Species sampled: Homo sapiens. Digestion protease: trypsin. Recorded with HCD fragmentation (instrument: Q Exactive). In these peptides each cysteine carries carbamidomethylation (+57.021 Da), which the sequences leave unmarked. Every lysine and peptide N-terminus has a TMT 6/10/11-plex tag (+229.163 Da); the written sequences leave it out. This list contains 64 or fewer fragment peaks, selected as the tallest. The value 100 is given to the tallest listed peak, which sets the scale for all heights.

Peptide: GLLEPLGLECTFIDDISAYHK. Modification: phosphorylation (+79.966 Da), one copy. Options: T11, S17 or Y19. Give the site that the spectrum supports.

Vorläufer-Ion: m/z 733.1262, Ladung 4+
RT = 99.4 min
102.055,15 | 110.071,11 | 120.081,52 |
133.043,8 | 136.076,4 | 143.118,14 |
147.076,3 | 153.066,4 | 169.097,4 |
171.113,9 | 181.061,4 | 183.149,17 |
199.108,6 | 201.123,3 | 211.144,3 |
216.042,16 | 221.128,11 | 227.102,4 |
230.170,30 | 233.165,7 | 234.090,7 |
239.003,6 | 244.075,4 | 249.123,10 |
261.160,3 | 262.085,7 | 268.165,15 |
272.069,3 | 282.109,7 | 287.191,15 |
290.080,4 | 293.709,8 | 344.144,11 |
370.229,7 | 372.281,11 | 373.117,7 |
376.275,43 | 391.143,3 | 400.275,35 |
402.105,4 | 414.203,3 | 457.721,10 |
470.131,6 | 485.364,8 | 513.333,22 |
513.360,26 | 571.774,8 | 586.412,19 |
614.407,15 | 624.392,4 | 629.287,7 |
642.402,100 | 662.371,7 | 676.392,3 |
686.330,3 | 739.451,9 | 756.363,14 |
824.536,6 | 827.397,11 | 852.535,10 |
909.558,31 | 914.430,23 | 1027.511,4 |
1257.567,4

site: Y19 | peptide: GLLEPLGLECTFIDDISAY[Phospho]HK. Localization to Y19 is in line with y4++ at 414.203, y3 at 756.363 and y4 at 827.397; localization to S17 is not. For y3 at 756.363, y4 at 827.397 and y5 at 914.430, Y19 gives a match and placement on T11 gives none.

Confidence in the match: 99%
Matched peaks: {"y1": 376.275, "y2": 513.333, "y3": 756.363, "y4": 827.397, "y4++": 414.203, "y5": 914.430, "y5++": 457.721, "y6": 1027.511, "y7++": 571.774, "y8": 1257.567, "y8++": 629.287, "b1": 287.191, "b2": 400.275, "b3": 513.360, "b4": 642.402, "b5": 739.451, "b6": 852.535, "b7": 909.558, "b4-H2O": 624.392, "a2": 372.281, "a3": 485.364, "a4": 614.407, "a6": 824.536, "internal-LG-CO": 143.118, "internal-LG": 171.113, "internal-PL-CO": 183.149, "internal-EP-CO": 199.108, "internal-IS": 201.123, "internal-PL": 211.144, "internal-TF-CO": 221.128, "internal-EP": 227.102, "internal-FI-CO": 233.165, "internal-CT-CO": 234.090, "internal-CT-H2O": 244.075, "internal-TF": 249.123, "internal-FI": 261.160, "internal-CT": 262.085, "internal-PLG": 268.165, "internal-EC-H2O": 272.069, "internal-EC": 290.080, "internal-IDD": 344.144, "internal-SAY[Phospho]": 402.105, "E immonium": 102.055, "H immonium": 110.071, "F immonium": 120.081, "C(cam) immonium": 133.043, "Y immonium": 136.076, "Y(ph) immonium": 216.042, "intact tag": 230.170}